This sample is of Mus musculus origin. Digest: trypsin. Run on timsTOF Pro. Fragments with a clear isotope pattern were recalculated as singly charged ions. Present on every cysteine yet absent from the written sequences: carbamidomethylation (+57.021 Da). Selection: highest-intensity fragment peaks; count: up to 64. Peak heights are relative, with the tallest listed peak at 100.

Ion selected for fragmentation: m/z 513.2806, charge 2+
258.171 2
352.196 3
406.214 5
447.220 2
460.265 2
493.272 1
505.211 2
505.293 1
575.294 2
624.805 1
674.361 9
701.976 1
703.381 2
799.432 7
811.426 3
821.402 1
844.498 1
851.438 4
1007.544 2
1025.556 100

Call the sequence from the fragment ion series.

The 2+ precursor at m/z 513.2806 corresponds to a neutral mass of 1024.547 Da.

The y ladder begins at 19.018 (water plus a proton) and is read from the C-terminus:
y(n) 460.265: +441.247 = a stretch that the mass alone does not identify
y(n) 575.294: +115.029 = D
y(n) 674.361: +99.067 = V
y(n) 811.426: +137.065 = H
Spacing between the final y ion and MH+: 214.13 = a gap (could be L/I + T, in either order)

b series (read from the N-terminus; start 1.007, a proton):
b(n) 352.196: +351.189 = a stretch that the mass alone does not identify
b(n) 851.438: +499.242 = a stretch that the mass alone does not identify
Remaining mass between the last b ion and MH+ - H2O: 156.11 = R

b 851.438 plus y 460.265 differs from the neutral mass plus two protons by 285.14 = a gap (could be E + R, or V + W, in either order)

Sequence with mass gaps: [214.13 Da]HVD[285.14 Da]R.

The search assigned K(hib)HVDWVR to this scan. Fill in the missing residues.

The gap of 214.13 is K(hib), calculated 214.132.
The gap of 285.14 is WV, calculated 285.148.
Whole peptide: calculated 1024.545 Da, measured 1024.547.

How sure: probable
Matched peaks: 352.196 -> b2 | 406.214 -> y6²⁺ | 460.265 -> y3 | 575.294 -> y4 | 674.361 -> y5 | 811.426 -> y6 | 851.438 -> b6 | 1025.556 -> p